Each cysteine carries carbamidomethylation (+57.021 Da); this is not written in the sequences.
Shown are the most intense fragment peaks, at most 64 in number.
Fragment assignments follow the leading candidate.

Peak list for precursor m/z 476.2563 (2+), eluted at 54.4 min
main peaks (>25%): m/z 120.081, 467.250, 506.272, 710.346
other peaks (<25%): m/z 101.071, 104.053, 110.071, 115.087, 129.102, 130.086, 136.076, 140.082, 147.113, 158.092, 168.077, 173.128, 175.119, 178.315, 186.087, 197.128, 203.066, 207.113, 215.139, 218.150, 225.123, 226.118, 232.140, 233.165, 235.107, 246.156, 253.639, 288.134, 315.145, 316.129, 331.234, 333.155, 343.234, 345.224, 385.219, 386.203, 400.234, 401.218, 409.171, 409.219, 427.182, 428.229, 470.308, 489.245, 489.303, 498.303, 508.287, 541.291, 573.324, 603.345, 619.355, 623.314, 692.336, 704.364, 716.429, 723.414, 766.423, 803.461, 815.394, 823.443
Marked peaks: y1+ +R = 175.119 | y2+ +A = 246.156 | y3+ +Y = 409.219 | y4+ +P = 506.272 | y4++ = 253.639 | y5+ +I = 619.355 | y6+ +F = 766.423 | y7+ +G = 823.443 | b2+ +QG = 186.087 | b3+ +F = 333.155 | y4-NH3+ = 489.245 | b2-H2O+ = 168.077 | b3-H2O+ = 315.145 | b3-NH3+ = 316.129 | b4-H2O+ = 428.229 | a1+ = 101.071 | a2+ = 158.092 | p-H2O++ = 467.250 | internal-YA-CO = 207.113 | internal-YA = 235.107 | immonium F = 120.081 | immonium Y = 136.076
Call: QGFIPYAR (99%)
Theoretical neutral mass: 950.4974 Da
Precursor error: +0.7 ppm
Share of listed intensity explained: 53%
Cleavages seen: 7 of 7
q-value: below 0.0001
Stretches of unproven order: none
Likely also present: ELSDYLGR [z=2] - y2+ = 232.140 | y3+ = 345.224 | y4+ = 508.287 | y5+ = 623.314 | y6+ = 710.346

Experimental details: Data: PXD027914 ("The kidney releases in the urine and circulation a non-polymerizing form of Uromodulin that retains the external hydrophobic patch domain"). Sample conditions: organism: Homo sapiens; method: Orbitrap Fusion Lumos, trypsin digest, EThcD. Protease: trypsin. The fragments were produced by HCD.